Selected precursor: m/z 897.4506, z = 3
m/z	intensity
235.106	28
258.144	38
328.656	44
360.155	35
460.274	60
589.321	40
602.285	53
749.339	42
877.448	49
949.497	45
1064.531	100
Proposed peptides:
1. LFKPFDELFVDFQDFNVEALEK 0.60
Annotation: 1064.531 (y9) | 460.274 (y4) | 602.285 (int(PFDEL)) | 877.448 (b7) | 949.497 (y8) | 589.321 (y5) | 258.144 (y2-H2O) | 360.155 (int(PFD))

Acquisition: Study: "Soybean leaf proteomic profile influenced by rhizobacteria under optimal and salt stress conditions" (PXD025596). The origin of the sample is Glycine max. Leaf protein extracted with a plant total protein kit after methanol/acetone washes, tryptic digestion, shotgun LC-MS/MS on Orbitrap, Mascot search against soybean RefSeq. The sample: material: leaf; setting: growth chamber, vermiculite; time: 28 days after planting. The digesting enzyme was trypsin. Instrument of acquisition: Q Exactive HF.